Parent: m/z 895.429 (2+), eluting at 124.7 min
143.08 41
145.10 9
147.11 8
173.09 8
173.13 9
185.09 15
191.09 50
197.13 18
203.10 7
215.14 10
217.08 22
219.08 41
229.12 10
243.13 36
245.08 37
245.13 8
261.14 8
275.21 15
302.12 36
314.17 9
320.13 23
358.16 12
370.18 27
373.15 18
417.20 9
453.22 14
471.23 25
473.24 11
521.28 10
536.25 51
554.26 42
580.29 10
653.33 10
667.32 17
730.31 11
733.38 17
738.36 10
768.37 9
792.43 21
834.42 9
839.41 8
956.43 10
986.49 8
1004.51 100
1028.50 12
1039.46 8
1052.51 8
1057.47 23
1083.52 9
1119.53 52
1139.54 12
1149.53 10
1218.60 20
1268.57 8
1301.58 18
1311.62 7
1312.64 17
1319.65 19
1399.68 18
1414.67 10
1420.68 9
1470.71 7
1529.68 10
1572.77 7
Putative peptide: SMTASGNLGHTPFLDEL
Reliability: 0.99
Chemical formula: C77H120N20O27S | Monoisotopic mass: 1788.8352 Da | Share of listed intensity explained: 34% | Bond coverage: 10 of 16 | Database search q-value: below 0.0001 | Source protein: Cytochrome b-c1 complex subunit 2, mitochondrial (Uqcrc2, P32551) | Measured neutral mass: 1788.843 Da | Residues whose order the peaks leave open: S1-M2, G6-L8, G9-H10, P12-F13, E16-L17
Assignments: 191.09 = a2; 219.08 = b2; 243.13 = y2-H2O; 261.14 = y2; 302.12 = b3-H2O; 320.13 = b3; 358.16 = y3-H2O; 373.15 = b4-H2O; 473.24 = PFLD internal; 733.38 = y6; 834.42 = y7; 956.43 = b10; 1028.50 = y9; 1039.46 = b11-H2O; 1057.47 = b11; 1301.58 = b13; 1312.64 = y12; 1399.68 = y13; 1414.67 = b14; 1470.71 = y14; 1529.68 = b15

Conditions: The sample was obtained from Rattus norvegicus. Experimental condition: strain: Sprague-Dawley; material: liver; treatment: disulfiram; dose: 100 mg/kg body weight; medium: standard diet; time: 12 weeks. Enzymatic digestion was performed using trypsin. Tandem mass spectra were obtained on Q Exactive by means of HCD fragmentation.